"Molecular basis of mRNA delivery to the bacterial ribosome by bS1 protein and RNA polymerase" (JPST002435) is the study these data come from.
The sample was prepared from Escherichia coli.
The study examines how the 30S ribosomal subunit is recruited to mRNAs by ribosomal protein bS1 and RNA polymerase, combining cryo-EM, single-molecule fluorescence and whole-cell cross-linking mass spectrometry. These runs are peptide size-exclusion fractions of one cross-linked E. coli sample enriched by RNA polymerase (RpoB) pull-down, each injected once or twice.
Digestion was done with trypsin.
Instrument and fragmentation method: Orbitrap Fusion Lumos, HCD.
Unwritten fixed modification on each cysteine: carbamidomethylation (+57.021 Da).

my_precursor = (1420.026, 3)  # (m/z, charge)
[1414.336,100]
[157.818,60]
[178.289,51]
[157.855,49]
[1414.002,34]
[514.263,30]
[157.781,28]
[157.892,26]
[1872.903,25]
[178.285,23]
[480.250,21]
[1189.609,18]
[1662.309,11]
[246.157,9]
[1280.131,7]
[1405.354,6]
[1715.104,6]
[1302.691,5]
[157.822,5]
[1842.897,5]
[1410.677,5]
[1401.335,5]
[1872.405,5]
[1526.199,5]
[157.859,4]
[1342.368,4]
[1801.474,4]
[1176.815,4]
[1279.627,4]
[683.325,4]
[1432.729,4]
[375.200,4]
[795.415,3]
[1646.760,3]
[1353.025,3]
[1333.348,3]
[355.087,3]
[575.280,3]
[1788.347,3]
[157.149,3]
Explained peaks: 1414.336 precursor-NH3+++ M+1, 1414.002 precursor-NH3+++, 514.263 b4, 1872.903 y32++ M+1, 480.250 y8++, 246.157 y2, 1280.131 y21++ M+1, 1872.405 y32++, 1279.627 y21++, 683.325 y11++, 375.200 y3, 575.280 y5
Proposed sequence: RIEDGINQVQCSVAEYPEAITYLLEQYDRVEAEEAR with an M+1 precursor
Confidence: 0.60